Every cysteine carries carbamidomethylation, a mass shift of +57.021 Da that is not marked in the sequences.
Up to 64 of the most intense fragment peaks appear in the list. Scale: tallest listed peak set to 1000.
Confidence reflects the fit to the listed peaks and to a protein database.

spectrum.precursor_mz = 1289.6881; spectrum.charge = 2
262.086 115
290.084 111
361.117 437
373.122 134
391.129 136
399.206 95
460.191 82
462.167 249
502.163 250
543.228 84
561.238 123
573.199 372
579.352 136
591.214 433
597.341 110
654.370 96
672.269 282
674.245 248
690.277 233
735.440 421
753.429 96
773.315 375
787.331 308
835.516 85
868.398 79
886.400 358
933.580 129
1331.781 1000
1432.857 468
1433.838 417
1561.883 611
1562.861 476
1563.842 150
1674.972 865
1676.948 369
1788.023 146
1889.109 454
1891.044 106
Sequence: ETCEAVTIIETPAMVVVGVVAYVK 90%
Modifications: only the fixed ones | Elemental formula: C115H192N26O36S2 | Theoretical neutral mass: 2577.3434 Da | Error: +7.1 ppm | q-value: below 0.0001 | Neutral mass: 2577.362 Da | Residues whose order the peaks leave open: E1-C3, E4-A5, E10-T11, P12-V15, G18-V19, V20-K24
Peaks accounted for: y(5) = 579.352, y(7) +GV = 735.440, y(9) +VV = 933.580, y(13) = 1331.781, y(15) +ET = 1561.883, y(16) +I = 1674.972, y(17) +I = 1788.023, y(18) +T = 1889.109, b(3) +ETC = 391.129, b(5) +EA = 591.214, b(6) +V = 690.277, b(3)-H2O = 373.122, b(4)-H2O = 502.163, b(5)-H2O = 573.199, b(6)-H2O = 672.269, b(7)-H2O = 773.315, b(8)-H2O = 886.400, internal TC = 262.086, internal CE = 290.084, internal CEA = 361.117, internal PAMV = 399.206, internal CEAV = 460.191, internal TCEA = 462.167, internal PAMVVV = 597.341

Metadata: The sample material stems from Arabidopsis thaliana. Sample details: strain: Col-0; genotype: wild type; material: seedlings (cotyledons); treatment: lincomycin; time: 6 days after sowing; extract: soluble protein fraction. Protease: trypsin. Analysis was carried out on Q Exactive.